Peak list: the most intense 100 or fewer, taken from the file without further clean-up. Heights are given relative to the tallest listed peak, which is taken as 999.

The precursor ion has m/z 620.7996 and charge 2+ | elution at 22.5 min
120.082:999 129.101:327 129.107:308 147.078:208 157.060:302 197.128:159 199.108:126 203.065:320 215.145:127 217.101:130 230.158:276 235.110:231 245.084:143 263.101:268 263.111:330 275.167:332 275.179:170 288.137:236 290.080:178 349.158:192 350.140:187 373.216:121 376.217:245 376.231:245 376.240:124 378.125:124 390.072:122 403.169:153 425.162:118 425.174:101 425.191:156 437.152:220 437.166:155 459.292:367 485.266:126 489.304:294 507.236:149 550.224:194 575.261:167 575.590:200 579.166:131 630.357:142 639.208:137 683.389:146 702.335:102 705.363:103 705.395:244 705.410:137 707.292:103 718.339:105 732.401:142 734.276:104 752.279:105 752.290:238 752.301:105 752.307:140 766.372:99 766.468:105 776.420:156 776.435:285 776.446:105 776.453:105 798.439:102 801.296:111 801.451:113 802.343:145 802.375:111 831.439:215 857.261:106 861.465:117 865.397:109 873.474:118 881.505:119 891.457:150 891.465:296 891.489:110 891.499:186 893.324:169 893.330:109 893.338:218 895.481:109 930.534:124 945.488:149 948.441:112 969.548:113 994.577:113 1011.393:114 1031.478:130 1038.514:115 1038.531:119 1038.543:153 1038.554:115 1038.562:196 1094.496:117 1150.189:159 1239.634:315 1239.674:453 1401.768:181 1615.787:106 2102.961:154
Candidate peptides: {"SDFDACLITKAG": "99%"}
Modified residues: none
Chemical formula: C53H85N13O19S
Monoisotopic mass: 1239.5805 Da
Precursor mass error: +3.3 ppm
Intensity explained: 28%
Source protein: CD59 glycoprotein (CD59, P13987)
Species: Homo sapiens
Neutral mass: 1239.585 Da
Annotation:
* 120.082 = Imm-F
* 147.078 = y2
* 203.065 = b2
* 275.167 = y3
* 288.137 = int ACL
* 290.080 = int DAC
* 350.140 = b3
* 376.217 = y4
* 378.125 = int DFD
* 403.169 = int DACL
* 437.152 = int FDAC
* 489.304 = y5
* 639.208 = b6
* 705.395 = y7
* 734.276 = b7-18
* 752.290 = b7
* 776.435 = y8
* 891.457 = y9
* 1038.531 = y10
* 1094.496 = b10

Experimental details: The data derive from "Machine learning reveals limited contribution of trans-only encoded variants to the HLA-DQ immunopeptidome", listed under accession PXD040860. Sample origin: Homo sapiens. Experimental condition: run type: fraction series; strain: IHW09075; material: HLA-homozygous B lymphoblastoid cells; medium: RPMI with 15% fetal bovine serum and sodium pyruvate; extract: HLA-DQ-bound peptides (SPVL3 antibody affinity eluate); fraction: RP-HPLC fraction 21. Which protease was used? None; the peptides were measured undigested. MS used: TripleTOF 5600.